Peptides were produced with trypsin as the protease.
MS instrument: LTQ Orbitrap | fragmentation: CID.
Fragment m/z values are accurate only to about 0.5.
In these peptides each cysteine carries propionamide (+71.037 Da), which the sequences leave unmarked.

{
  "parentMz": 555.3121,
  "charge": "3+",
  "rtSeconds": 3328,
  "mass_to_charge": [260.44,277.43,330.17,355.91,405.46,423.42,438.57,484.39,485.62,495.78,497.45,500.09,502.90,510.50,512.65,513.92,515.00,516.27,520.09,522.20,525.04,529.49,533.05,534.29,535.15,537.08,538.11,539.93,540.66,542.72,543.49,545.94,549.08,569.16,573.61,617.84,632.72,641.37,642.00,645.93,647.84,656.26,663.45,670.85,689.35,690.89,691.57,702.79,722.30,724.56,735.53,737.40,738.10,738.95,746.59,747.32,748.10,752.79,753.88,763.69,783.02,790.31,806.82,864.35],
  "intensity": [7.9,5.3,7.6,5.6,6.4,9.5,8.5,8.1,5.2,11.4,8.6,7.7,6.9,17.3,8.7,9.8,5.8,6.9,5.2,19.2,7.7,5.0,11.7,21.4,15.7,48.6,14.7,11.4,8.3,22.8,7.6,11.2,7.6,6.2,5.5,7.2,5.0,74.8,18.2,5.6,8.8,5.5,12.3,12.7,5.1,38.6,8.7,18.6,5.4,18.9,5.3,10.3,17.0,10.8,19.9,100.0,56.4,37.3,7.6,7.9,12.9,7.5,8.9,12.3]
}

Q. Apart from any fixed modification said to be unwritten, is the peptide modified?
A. No modifications to list.

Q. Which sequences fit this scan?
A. VALVPDHFAPNKDIK, probability 0.99

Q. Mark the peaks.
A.
m/z 747.32: y13++
m/z 641.37: y11++
m/z 690.89: y12++
m/z 702.79: b13++
m/z 783.02: y14++

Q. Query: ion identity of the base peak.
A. The peak at m/z 747.32 is y13++: the last 13 residues (LVPDHFAPNKDIK), charge 2+.

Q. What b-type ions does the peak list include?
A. b13.

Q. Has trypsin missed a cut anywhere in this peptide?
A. It contains 1, located after K12.